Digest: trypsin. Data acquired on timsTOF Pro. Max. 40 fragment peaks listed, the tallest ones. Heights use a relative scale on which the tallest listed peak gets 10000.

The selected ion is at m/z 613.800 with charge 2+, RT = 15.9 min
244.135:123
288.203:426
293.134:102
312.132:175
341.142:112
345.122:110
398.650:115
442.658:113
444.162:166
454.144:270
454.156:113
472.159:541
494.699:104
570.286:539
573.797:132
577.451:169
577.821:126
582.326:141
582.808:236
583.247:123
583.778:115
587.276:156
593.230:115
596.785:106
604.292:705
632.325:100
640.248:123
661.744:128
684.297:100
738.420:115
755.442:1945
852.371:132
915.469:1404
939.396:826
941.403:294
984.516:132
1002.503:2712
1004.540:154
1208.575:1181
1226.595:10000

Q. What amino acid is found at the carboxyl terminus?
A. Arginine (R)

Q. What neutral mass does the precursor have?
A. 1225.585 Da, found by subtracting 1.00728 from the m/z and multiplying the difference by 2.

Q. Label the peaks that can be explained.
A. 288.203: y2, 312.132: b3, 345.122: SC(+57.02)P internal, 454.156: b4-H2O, 472.159: b4, 570.286: y10²⁺, 640.248: b6, 738.420: y7-NH3, 755.442: y7, 915.469: y8, 939.396: b9, 1002.503: y9, 1226.595: parent

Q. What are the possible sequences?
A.
1. SHSC(+57.02)PAALDIR, probability 0.99

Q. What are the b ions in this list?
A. b3, b4, b6 and b9.

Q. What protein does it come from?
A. Sex hormone-binding globulin beta form (SHBGb, A5JUT5, Oncorhynchus mykiss), residues 399 to 409 (shared; other genes: 2).

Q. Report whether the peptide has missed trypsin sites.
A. It has none.

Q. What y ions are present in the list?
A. y2, y7, y8, y9 and y10.